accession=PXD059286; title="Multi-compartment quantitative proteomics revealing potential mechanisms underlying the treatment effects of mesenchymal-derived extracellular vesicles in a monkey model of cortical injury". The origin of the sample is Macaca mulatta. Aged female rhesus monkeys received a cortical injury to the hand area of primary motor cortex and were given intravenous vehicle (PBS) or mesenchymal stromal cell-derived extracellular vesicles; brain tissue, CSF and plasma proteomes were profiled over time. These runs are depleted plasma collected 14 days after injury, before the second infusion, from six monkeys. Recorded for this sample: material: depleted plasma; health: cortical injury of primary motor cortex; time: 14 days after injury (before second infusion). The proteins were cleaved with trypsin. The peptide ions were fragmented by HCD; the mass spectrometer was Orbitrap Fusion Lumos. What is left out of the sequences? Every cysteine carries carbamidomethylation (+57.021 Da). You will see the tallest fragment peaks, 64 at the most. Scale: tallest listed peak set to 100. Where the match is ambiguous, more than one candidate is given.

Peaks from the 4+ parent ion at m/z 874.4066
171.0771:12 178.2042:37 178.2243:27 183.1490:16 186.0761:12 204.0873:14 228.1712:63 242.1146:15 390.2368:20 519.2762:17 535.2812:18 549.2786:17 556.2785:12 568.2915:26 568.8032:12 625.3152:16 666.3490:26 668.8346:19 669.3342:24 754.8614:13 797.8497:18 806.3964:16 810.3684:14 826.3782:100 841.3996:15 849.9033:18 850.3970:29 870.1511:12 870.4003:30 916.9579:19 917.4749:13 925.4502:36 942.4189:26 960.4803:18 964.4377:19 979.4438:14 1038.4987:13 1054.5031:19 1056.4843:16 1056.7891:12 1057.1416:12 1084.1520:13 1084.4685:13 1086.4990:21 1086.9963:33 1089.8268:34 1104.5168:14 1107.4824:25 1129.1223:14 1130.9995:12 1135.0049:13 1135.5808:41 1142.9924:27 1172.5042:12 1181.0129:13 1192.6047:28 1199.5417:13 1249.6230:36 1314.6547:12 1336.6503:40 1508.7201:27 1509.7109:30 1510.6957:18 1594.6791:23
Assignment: VKTTELCAGHLAGGTDSCQGDSGGPLVCFEKDK (prob. 99%)
Calculated mass: 3493.5912 Da
Share of listed intensity explained: 60%
Source protein: Plasminogen (PLG, P12545)
Species: Macaca mulatta
Stretches of unproven order: V1-K2, T3-E5, L6-G9, G13-D16, C18-Q19, G20-D21, P25-L26, K31-K33
Peak annotations:
228.1712 → b2+
390.2368 → y3+
519.2762 → y4+
549.2786 → b10++
568.2915 → y9++
625.3152 → y11++
666.3490 → y5+
668.8346 → y12++
669.3342 → y12++ isotope
754.8614 → y14++
806.3964 → b16++
810.3684 → y15-NH3++
826.3782 → y6+
841.3996 → b17-NH3++
849.9033 → b17++
870.1511 → p-NH3++++
870.4003 → p-NH3++++ isotope
925.4502 → y7+
942.4189 → y17++
960.4803 → b9+
979.4438 → y28+++
1089.8268 → y31+++
1107.4824 → y21++
1135.5808 → y9+
1142.9924 → y22++
1192.6047 → y10+
1199.5417 → y23++
1249.6230 → y11+
1336.6503 → y12+
1508.7201 → y14+
1509.7109 → y14+ isotope